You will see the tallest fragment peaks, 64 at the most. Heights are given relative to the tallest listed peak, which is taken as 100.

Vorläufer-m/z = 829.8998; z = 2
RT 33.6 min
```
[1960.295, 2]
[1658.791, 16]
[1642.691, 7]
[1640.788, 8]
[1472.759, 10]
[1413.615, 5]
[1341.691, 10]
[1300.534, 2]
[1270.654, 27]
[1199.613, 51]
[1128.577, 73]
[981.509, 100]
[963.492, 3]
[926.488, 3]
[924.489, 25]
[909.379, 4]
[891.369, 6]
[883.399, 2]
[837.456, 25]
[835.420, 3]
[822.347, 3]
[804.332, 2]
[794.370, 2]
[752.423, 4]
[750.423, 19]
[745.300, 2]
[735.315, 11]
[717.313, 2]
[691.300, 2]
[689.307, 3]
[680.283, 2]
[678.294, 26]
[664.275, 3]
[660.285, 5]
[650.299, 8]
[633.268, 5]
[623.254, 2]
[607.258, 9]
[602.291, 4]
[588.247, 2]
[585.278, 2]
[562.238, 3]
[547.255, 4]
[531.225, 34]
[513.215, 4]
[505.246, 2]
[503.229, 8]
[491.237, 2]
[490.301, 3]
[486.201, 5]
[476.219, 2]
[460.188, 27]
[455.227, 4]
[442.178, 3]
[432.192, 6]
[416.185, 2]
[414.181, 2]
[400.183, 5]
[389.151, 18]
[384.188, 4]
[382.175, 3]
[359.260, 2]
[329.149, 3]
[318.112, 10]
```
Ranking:
- ADMAAAFGSSPYMIVK [near certain, 99%]
PTMs: none
Molecular formula: C74H115N17O22S2
Monoisotopic mass: 1657.7844 Da
Matched intensity: 82%
Cleavages seen: 10 of 15
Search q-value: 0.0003
Neutral mass: 1657.785 Da
Assignments:
  318.112 b3+
  329.149 int. GSSP
  389.151 b4+
  432.192 a5+
  442.178 b5-H2O+
  460.188 b5+
  503.229 a6+
  505.246 int. PYMI
  513.215 b6-H2O+
  531.225 b6+
  650.299 a7+
  660.285 b7-H2O+
  678.294 b7+
  735.315 b8+
  750.423 y6+
  804.332 b9-H2O+
  822.347 b9+
  837.456 y7+
  891.369 b10-H2O+
  909.379 b10+
  924.489 y8+
  963.492 y9-H2O+
  981.509 y9+
  1128.577 y10+
  1199.613 y11+
  1270.654 y12+
  1300.534 b13+
  1341.691 y13+
  1413.615 b14+
  1658.791 p+

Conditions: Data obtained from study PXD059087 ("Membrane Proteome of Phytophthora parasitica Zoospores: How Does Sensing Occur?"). This one is from Phytophthora nicotianae. Experimental condition: material: zoospore cell body membrane fraction; time: zoospore stage; medium: V8 liquid medium, then 2% water agar for 7 days, zoospores released in water; extract: membrane-enriched (Mem-PER), SDS-PAGE gel band in-gel tryptic digest. Digestion enzyme: trypsin. For these measurements the instrument was timsTOF Pro.